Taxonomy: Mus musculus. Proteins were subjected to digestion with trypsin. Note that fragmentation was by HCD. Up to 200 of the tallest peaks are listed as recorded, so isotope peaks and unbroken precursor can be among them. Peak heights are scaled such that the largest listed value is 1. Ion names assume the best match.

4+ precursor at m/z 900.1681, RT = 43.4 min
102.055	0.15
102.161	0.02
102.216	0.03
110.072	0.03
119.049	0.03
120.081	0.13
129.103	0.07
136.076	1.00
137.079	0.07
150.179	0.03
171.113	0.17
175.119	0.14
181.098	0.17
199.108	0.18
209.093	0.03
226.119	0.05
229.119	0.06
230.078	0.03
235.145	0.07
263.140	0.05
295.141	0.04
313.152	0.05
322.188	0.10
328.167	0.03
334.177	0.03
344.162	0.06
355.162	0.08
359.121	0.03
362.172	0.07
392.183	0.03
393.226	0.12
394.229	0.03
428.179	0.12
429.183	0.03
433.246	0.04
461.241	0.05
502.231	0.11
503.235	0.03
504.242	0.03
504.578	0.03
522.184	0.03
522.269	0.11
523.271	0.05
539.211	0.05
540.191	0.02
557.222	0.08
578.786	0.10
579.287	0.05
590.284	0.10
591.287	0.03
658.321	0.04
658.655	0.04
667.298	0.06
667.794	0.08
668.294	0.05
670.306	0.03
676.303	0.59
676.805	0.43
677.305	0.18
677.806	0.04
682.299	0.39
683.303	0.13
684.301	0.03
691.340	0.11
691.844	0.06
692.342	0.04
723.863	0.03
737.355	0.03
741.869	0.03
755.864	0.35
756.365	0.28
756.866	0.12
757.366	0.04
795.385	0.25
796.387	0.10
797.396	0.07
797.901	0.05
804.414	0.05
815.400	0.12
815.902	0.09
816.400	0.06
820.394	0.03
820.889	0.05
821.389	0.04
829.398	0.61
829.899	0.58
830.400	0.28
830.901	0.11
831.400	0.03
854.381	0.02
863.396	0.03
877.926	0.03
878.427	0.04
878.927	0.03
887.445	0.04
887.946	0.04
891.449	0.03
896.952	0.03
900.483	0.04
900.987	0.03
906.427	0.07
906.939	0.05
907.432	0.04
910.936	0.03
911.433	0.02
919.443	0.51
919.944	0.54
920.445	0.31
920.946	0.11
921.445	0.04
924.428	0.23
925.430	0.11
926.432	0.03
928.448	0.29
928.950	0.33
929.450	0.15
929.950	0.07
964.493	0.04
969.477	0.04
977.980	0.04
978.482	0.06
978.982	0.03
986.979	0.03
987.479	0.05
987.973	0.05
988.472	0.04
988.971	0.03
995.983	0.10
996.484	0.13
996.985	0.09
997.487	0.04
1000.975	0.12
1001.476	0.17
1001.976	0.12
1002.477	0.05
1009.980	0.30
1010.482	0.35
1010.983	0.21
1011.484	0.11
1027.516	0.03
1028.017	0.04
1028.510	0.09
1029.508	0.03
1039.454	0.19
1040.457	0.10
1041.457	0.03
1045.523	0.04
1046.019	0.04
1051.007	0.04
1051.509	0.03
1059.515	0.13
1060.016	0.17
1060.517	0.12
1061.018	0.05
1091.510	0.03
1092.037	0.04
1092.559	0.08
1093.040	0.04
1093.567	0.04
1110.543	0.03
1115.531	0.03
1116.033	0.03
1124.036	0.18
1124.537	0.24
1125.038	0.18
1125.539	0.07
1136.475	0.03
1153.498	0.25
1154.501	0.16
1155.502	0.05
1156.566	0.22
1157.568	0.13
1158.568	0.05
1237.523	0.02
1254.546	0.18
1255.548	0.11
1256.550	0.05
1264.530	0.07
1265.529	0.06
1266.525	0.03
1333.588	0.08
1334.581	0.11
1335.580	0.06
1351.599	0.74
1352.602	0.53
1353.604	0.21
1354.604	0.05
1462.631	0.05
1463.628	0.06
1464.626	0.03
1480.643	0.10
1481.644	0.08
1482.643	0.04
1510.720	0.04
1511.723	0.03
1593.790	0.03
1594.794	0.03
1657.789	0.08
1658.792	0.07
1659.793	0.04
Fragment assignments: 175.12 y1 +R; 322.19 y2 +F; 393.23 y3 +A; 522.27 y4 +E; 682.30 y5 +C[Carbamidomethyl]; 795.39 y6 +I; 924.43 y7 +E; 1039.45 y8 +D; 1153.50 y9 +N; 1254.55 y10 +T; 1351.60 y11 +P; 676.30 y11++; 1480.64 y12 +E; 804.41 b7; 891.45 b8 +S; 1028.51 b9 +H; 1156.57 b10 +Q; 578.79 b10++; 1510.72 b13 +PQE; 755.86 b13++; 1657.79 b14 +F; 829.40 b14++; 877.93 b15++ +P; 928.45 b16++ +T; 1009.98 b17++ +Y; 1059.52 b18++ +V; 1124.04 b19++ +E; 1136.48 y9-NH3; 1237.52 y10-NH3; 1333.59 y11-H2O; 1334.58 y11-NH3; 667.30 y11-H2O++; 667.79 y11-NH3++; 1462.63 y12-H2O; 1463.63 y12-NH3; 1092.56 b10-CH4SO; 1593.79 b14-CH4SO; 820.39 b14-H2O++; 820.89 b14-NH3++; 919.44 b16-H2O++; 1000.98 b17-H2O++; 1001.48 b17-NH3++; 1051.01 b18-NH3++; 1115.53 b19-NH3++; 171.11 internal PT-CO; 181.10 internal PT-H2O; 199.11 internal PT; 226.12 internal QP; 229.12 internal VE; 230.08 internal ND; 235.15 internal YV-CO; 263.14 internal YV; 295.14 internal PTN-H2O; 313.15 internal PTN; 344.16 internal PTY-H2O; 355.16 internal PQE; 359.12 internal NDE; 362.17 internal PTY; 392.18 internal YVE; 428.18 internal PTND; 461.24 internal PTYV; 502.23 internal PQEF; 557.22 internal PTNDE; 590.28 internal PTYVE; 670.31 internal PTNDEI; 102.06 immonium E; 110.07 immonium H; 120.08 immonium F; 136.08 immonium Y; 137.08 immonium Y M+1; 394.23 y3 M+1; 429.18 internal PTND M+1; 503.24 internal PQEF M+1; 523.27 y4 M+1; 579.29 b10++ M+1; 591.29 internal PTYVE M+1; 668.29 y11-NH3++ M+1; 676.81 y11++ M+1; 677.31 y11++ M+2; 677.81 y11++ M+3; 683.30 y5 M+1; 684.30 y5 M+2; 756.37 b13++ M+1; 756.87 b13++ M+2; 757.37 b13++ M+3; 796.39 y6 M+1; 797.40 y6 M+2; 821.39 b14-NH3++ M+1; 829.90 b14++ M+1; 830.40 b14++ M+2; 830.90 b14++ M+3; 878.43 b15++ M+1; 878.93 b15++ M+2; 919.94 b16-H2O++ M+1; 920.45 b16-H2O++ M+2; 920.95 b16-H2O++ M+3; 925.43 y7 M+1; 926.43 y7 M+2; 928.95 b16++ M+1; 929.45 b16++ M+2; 929.95 b16++ M+3; 1001.98 b17-NH3++ M+1; 1002.48 b17-NH3++ M+2; 1010.48 b17++ M+1; 1010.98 b17++ M+2; 1011.48 b17++ M+3; 1029.51 b9 M+1; 1040.46 y8 M+1; 1041.46 y8 M+2; 1051.51 b18-NH3++ M+1; 1060.02 b18++ M+1; 1060.52 b18++ M+2; 1061.02 b18++ M+3; 1093.57 b10-CH4SO M+1; 1116.03 b19-NH3++ M+1; 1124.54 b19++ M+1; 1125.04 b19++ M+2; 1125.54 b19++ M+3; 1154.50 y9 M+1; 1155.50 y9 M+2; 1157.57 b10 M+1; 1158.57 b10 M+2; 1255.55 y10 M+1; 1256.55 y10 M+2; 1335.58 y11-NH3 M+1; 1352.60 y11 M+1; 1353.60 y11 M+2; 1354.60 y11 M+3; 1464.63 y12-NH3 M+1; 1481.64 y12 M+1; 1482.64 y12 M+2; 1511.72 b13 M+1; 1594.79 b14-CH4SO M+1; 1658.79 b14 M+1; 1659.79 b14 M+2
Best match: KLC[Carbamidomethyl]M[Oxidation]AALSHQPQEFPTYVEPTNDEIC[Carbamidomethyl]EAFR
ID confidence: firm, 99%
Lower-ranked matches: -
Modified residues: carbamidomethylation on C3, oxidation on M4 and carbamidomethylation on C26
Theoretical neutral mass: 3596.6374 Da
Precursor mass error: +1.6 ppm
Intensity explained: 87%
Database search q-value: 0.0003
Protein match: Vitamin D-binding protein (Gc, P21614)
Protein positions: 120-149